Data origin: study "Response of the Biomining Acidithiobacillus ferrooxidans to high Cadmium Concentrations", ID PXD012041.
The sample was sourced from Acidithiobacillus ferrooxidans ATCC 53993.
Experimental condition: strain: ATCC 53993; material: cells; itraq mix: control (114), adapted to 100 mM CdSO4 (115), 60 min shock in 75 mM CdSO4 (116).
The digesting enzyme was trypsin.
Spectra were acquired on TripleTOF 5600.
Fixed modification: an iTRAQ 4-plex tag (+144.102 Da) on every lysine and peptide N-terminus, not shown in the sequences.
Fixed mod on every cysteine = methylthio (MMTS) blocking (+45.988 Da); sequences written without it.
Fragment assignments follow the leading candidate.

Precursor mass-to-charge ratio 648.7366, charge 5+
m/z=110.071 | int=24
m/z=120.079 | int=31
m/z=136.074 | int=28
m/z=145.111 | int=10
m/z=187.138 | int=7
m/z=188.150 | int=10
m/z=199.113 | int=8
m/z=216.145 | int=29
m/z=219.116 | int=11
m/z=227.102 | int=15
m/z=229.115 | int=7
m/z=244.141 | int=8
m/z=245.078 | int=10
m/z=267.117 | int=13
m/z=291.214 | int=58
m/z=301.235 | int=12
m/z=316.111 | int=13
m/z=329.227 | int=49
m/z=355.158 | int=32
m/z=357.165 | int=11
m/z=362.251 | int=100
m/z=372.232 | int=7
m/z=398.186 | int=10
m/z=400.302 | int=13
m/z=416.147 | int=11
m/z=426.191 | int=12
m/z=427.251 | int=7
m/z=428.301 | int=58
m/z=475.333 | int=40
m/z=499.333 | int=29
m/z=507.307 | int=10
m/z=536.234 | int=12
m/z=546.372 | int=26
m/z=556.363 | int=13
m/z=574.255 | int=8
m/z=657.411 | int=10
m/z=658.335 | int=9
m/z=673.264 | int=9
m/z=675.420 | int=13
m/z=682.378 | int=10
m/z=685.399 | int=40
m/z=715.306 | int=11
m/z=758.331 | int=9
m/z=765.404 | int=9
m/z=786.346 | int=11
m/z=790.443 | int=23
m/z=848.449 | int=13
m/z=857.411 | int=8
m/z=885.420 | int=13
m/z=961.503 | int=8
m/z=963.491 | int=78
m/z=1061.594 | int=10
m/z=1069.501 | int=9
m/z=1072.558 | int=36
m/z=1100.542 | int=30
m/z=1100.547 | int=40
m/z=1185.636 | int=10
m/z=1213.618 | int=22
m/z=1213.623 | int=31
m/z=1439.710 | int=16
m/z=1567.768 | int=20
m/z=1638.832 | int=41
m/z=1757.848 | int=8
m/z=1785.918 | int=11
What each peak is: 291.214 -> y1; 362.251 -> y2; 475.333 -> y3; 546.372 -> y4; 675.420 -> y5; 790.443 -> y6; 1061.594 -> y9; 216.145 -> b1; 329.227 -> b2; 428.301 -> b3; 499.333 -> b4; 556.363 -> b5; 685.399 -> b6; 848.449 -> b7; 963.491 -> b8; 1100.547 -> b9; 1213.623 -> b10; 1439.710 -> b12; 1567.768 -> b13; 1638.832 -> b14; 1785.918 -> b15; 657.411 -> y5-18; 188.150 -> a1; 301.235 -> a2; 400.302 -> a3; 1072.558 -> a9; 1185.636 -> a10; 227.102 -> int PE; 245.078 -> int DE; 316.111 -> int DEA; 355.158 -> int PEQ; 110.071 -> imm(H); 120.079 -> imm(F); 136.074 -> imm(Y); 145.111 -> whole tag
Candidates, best first: {"AIVAGEYDHLPEQAFYMVGTIDEALAK": "toss-up, 50%", "AIVAGEYDHLPEQAFYMVGTIDEAIAK": "toss-up, 50%"}
The sequence fits with Ile and with Leu.
Precursor neutral mass: 3238.647 Da